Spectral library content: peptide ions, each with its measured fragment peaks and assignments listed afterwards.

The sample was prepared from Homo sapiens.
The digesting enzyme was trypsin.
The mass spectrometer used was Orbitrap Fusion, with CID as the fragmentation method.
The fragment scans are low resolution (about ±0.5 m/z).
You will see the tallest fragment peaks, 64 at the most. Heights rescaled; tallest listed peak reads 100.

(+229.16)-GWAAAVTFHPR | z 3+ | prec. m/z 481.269
175.2 6 y1
205.4 5
230.3 6
248.5 10
272.3 34 y2
278.8 9 y4²⁺
308.3 9 b4²⁺
329.5 40 y5²⁺
343.8 30 b5²⁺
370.1 5
376.3 7
379.0 42 y6²⁺
393.4 21 b6²⁺
405.5 7
409.5 49 y3
414.5 17 y7²⁺
435.0 27 b7-H2O²⁺
436.3 10
444.0 51 b7²⁺
454.2 4
456.6 5
461.5 6
463.4 17
465.4 8
466.1 92
468.1 8
469.1 7
470.2 5
471.0 4
472.3 15
473.4 6
474.3 5
475.5 46 p-H2O³⁺
507.2 5
508.1 8
508.7 6
535.5 5
544.2 20 b3
545.3 6 b3 isotope
556.2 54 y4
557.3 21 y4 isotope
562.8 6
572.1 7
586.1 46 b9²⁺
605.9 6
614.7 6
615.3 41 b4
616.5 17 b4 isotope
643.6 6
654.2 5
657.4 100 y5
658.5 36 y5 isotope
686.3 81 b5
687.3 31 b5 isotope
688.4 12
756.4 17 y6
757.5 8 y6 isotope
785.6 23 b6
786.6 5 b6 isotope
787.7 7
827.3 5 y7
868.4 5 b7-H2O
886.7 7
1033.8 5
Conf.: 99%

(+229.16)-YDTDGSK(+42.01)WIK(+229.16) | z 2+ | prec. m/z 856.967
376.3 35 y1
377.5 10 y1 isotope
393.2 8 b1
489.4 29 y2
508.3 51 b2
509.3 18 b2 isotope
675.4 27 y3
676.4 12 y3 isotope
695.3 8
710.3 9
721.2 11
723.5 8
724.3 100 b4
725.3 65
739.9 10
749.2 14
776.3 14
777.2 8
778.2 7
791.0 8
805.2 8
811.5 9
816.8 17
821.5 18
822.6 11
824.7 37
825.8 10
827.4 13
829.1 9
830.1 8
830.9 14
832.4 10
833.4 9
835.4 34
836.4 21
837.3 21
839.3 59
840.4 19
841.5 17
842.5 14
843.1 9
845.2 32
848.3 46 p-H2O²⁺
893.9 12
989.7 77 y6
990.7 88
1038.6 16 b7
1039.6 17
1104.6 8 y7
1105.8 10
1197.8 8
1205.8 25 y8
1207.0 51
1224.6 12 b8
1225.7 28
1321.7 15
1337.7 11 b9
1338.8 32
1484.9 16
1555.9 25
1556.9 24
1557.9 24
1558.9 23
1559.9 13
Conf.: 99%

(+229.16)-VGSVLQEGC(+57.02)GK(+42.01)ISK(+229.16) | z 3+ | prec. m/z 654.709
248.1 5
376.2 29 y1
462.3 5
463.2 74 y2
464.1 11 y2 isotope
510.9 7 y7²⁺
529.2 6
558.3 4 y3-H2O
561.4 8
572.4 12 b4
574.0 5
575.2 9 y8²⁺
576.3 34 y3
577.2 4 y3 isotope
578.0 5
581.3 7
588.8 6
591.4 4
603.4 5
609.4 5
610.7 15
611.9 5
613.2 4
615.3 10
616.4 6
618.3 19
619.6 5
622.1 42
624.5 6
625.6 16
627.6 15
628.8 10
629.6 6
632.5 9
633.5 32
634.7 13
636.1 13
637.0 14
637.9 6
639.0 16
640.1 22
642.1 15
643.1 14
644.2 8
645.1 8
645.9 15
648.3 5
685.1 13
693.9 100 b11²⁺
701.5 4
705.0 5
736.7 9
741.7 8
750.6 78 b12²⁺
758.5 6
785.1 12 b13-H2O²⁺
794.1 30 b13²⁺
803.4 5 y5
813.4 8 b6
858.5 6
902.1 4
942.6 6 b7
1233.7 10
1234.7 5
Conf.: 98%

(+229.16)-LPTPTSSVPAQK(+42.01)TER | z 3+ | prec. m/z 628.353
230.3 2
248.2 2
370.2 7
376.3 2
395.8 2
404.9 5
430.4 5
436.3 35 y7²⁺
437.2 2
438.6 2
439.4 28
448.3 16 b7-H2O²⁺ or y12³⁺
457.3 4 b7²⁺
479.9 2
483.8 2
485.9 2
488.8 6
492.9 3
495.9 1
497.8 100 b8-H2O²⁺
503.4 2
507.0 18 b8²⁺
541.3 3 b3
568.3 2
570.2 2
575.2 2
579.5 2
584.4 2
587.2 2
589.4 2
592.4 3
595.2 2
596.6 3
598.0 2
598.8 2
600.2 2
601.5 3
603.5 2
606.7 7
607.7 4
609.0 2
610.2 11 a4
611.2 3
612.1 4
615.1 2
616.5 12
617.6 3
619.3 4
703.3 2
739.6 3 b5
740.4 2
790.5 2 b13²⁺
818.5 2
846.4 2
853.4 2
854.4 2
855.5 1
871.4 82 y7
872.5 22 y7 isotope
895.4 15 b7-H2O
896.6 3 b7-H2O isotope
913.4 3 b7
1012.6 10 b8
1013.7 3 b8 isotope
Conf.: 99%

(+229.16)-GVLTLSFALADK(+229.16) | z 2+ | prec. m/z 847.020
376.3 11 y1
491.3 2 y2
499.3 3 b3
562.3 4 y3
600.3 5 b4
675.4 4 y4
713.4 4 b5
746.1 8
768.3 3
777.2 6
782.3 3
791.2 3
793.5 2
798.4 3
800.5 5 b6
802.8 4
807.1 4
812.5 3
814.0 5
815.1 3
818.1 3
820.1 6
822.4 5
823.4 4
826.0 100
827.4 6
828.4 3
830.4 5
831.5 6
832.4 3
833.5 3
834.4 4
836.0 3
838.0 6
873.6 3
887.5 3
888.3 3
889.3 6
893.4 4 y6
895.1 3
904.1 3
912.3 3
915.6 2
916.9 3
929.7 3
933.4 4
937.5 2
947.6 3 b7
960.5 2
964.7 2
973.7 3
980.8 6
989.9 3
1000.7 3 b8-H2O
1005.7 3
1018.7 3 b8
1055.8 2
1093.7 4 y8
1131.8 4 b9
1194.8 3
1203.1 3
1307.9 3 y10
1317.9 8 b11
1535.1 4
Conf.: 99%

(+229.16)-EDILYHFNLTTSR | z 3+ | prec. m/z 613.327
248.2 10
363.2 16 y3
364.3 8
376.3 9
420.6 6
464.3 15 y4
473.1 7
474.1 35 b2
475.2 8 b2 isotope
479.6 10
486.9 13
487.9 10
488.6 60 y8²⁺
501.0 100 b6²⁺
560.5 10
569.8 12 y9²⁺
570.5 7
574.6 37 b7²⁺
577.5 28
582.4 8
587.3 31 b3
592.4 15
593.3 19
594.6 7
595.4 21
596.3 11
597.0 15
597.9 16
599.6 14
601.6 16
602.5 16
604.1 14
605.4 8
607.5 25 p-H2O³⁺
631.3 23 b8²⁺
632.0 9
636.1 9
641.3 8
674.0 21 y11-H2O²⁺
682.9 28 y11²⁺
683.5 23
688.2 19
691.3 64 y6
692.4 19 y6 isotope
700.3 51 b4
701.3 16 b4 isotope
705.2 11
706.4 6
729.5 11 b10-H2O²⁺
765.5 7
766.2 9
805.4 7
838.4 77 y7
839.5 26 y7 isotope
840.5 8
842.1 7
863.5 82 b5
864.7 32
868.5 7
975.6 15 y8
976.7 7 y8 isotope
1000.4 9 b6
1067.6 7
1068.7 7
Conf.: 99%